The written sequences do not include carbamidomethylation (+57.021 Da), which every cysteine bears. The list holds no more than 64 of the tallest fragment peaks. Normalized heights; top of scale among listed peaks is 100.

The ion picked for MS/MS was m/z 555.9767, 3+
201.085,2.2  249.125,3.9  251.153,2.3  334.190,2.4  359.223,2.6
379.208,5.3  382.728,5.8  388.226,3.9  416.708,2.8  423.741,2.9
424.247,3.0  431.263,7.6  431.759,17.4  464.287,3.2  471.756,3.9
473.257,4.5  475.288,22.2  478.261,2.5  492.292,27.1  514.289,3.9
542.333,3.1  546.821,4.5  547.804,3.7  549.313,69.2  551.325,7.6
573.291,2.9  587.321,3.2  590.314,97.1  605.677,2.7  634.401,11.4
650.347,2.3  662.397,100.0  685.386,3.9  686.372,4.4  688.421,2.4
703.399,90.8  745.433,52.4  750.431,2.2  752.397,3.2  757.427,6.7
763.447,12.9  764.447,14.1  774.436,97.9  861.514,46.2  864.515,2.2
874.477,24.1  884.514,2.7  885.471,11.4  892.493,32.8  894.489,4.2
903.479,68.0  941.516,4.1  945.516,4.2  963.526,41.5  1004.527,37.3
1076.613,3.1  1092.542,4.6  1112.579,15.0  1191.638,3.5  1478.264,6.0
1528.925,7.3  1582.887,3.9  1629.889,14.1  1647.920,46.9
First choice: HLAGLGLTEAIDK[hydroxyisobutyryl]NK
Probability correct: 0.90
Theoretical neutral mass: 1664.9097 Da
Error: -0.9 ppm
Backbone bonds with an ion: 10 of 14
Source protein: Serpin H1 (Serpinh1, P19324)
Taxon: Mus musculus
Measured neutral mass: 1664.908 Da
Stretches of unproven order: H1-L2, A3-G4, K13-K15
Annotation:
m/z 201.085: EA internal
m/z 251.153: b(2)+
m/z 379.208: b(4)+
m/z 473.257: b(10)-H2O++
m/z 475.288: y(3)+
m/z 492.292: b(5)+
m/z 514.289: AIDK[hydroxyisobutyryl] internal
m/z 549.313: b(6)+
m/z 573.291: y(4)-NH3+
m/z 587.321: b(12)-H2O++
m/z 590.314: y(4)+
m/z 634.401: a(7)+
m/z 662.397: b(7)+
m/z 685.386: y(5)-H2O+
m/z 686.372: y(5)-NH3+
m/z 703.399: y(5)+
m/z 745.433: b(8)-H2O+
m/z 763.447: b(8)+
m/z 774.436: y(6)+
m/z 874.477: b(9)-H2O+
m/z 885.471: y(7)-H2O+
m/z 892.493: b(9)+
m/z 903.479: y(7)+
m/z 945.516: b(10)-H2O+
m/z 963.526: b(10)+
m/z 1004.527: y(8)+
m/z 1076.613: b(11)+
m/z 1191.638: b(12)+

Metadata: Sample from Mus musculus. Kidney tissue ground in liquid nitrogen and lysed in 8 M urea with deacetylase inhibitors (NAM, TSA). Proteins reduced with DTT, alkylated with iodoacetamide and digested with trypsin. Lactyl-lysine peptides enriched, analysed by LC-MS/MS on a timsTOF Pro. Sample details: material: kidney. Digestion of the proteins employed trypsin. Instrument for these spectra: timsTOF Pro. Note that fragments of known charge are reported as if singly charged.